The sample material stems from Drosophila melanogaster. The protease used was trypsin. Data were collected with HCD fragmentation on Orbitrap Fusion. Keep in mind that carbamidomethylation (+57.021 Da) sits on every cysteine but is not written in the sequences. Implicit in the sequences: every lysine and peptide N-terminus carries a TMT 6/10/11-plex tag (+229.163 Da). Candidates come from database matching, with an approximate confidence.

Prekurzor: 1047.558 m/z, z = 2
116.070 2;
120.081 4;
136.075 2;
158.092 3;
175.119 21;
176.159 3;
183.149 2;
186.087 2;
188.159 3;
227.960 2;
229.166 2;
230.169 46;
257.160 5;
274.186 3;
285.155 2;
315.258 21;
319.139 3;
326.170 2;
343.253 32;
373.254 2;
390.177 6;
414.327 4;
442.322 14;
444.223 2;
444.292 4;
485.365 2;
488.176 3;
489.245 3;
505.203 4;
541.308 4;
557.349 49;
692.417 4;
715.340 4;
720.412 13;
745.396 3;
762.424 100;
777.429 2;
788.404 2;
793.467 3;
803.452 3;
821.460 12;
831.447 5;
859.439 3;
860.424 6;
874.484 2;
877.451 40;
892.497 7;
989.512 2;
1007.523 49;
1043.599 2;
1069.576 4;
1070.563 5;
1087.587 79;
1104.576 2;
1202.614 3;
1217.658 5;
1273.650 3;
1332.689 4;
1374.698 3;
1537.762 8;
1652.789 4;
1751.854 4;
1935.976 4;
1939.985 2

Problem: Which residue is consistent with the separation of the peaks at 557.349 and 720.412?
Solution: Taking the difference yields 163.063, in agreement with tyrosine (Y), residue mass 163.063.

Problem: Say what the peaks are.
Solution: 120.081 = immonium F, 136.075 = immonium Y, 158.092 = y1-NH3, 175.119 = y1, 186.087 = internal NA, 230.169 = intact tag, 257.160 = y2-NH3, 274.186 = y2, 285.155 = internal NAV, 315.258 = a1, 319.139 = internal GFN, 326.170 = internal DPI, 343.253 = b1, 373.254 = y3, 390.177 = internal GFNA, 414.327 = a2, 442.322 = b2, 444.292 = y4, 541.308 = y5-NH3, 557.349 = b3, 692.417 = a4, 720.412 = b4, 745.396 = y7-NH3, 762.424 = y7, 793.467 = a5, 803.452 = b5-H2O, 821.460 = b5, 860.424 = y8-NH3, 874.484 = b6-H2O, 877.451 = y8, 892.497 = b6, 989.512 = b7-H2O, 1007.523 = b7, 1070.563 = y10-NH3, 1087.587 = y10, 1104.576 = b8, 1202.614 = y11, 1217.658 = b9, 1273.650 = y12, 1332.689 = b10, 1374.698 = y13, 1537.762 = y14, 1652.789 = y15, 1751.854 = y16

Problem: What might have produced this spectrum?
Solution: {"IVDYTADPIN(deam)GFNAVVR": "99%"}

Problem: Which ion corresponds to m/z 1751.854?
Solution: m/z 1751.854 is due to y16, that is, the last 16 residues (VDYTADPINGFNAVVR), charge 1+.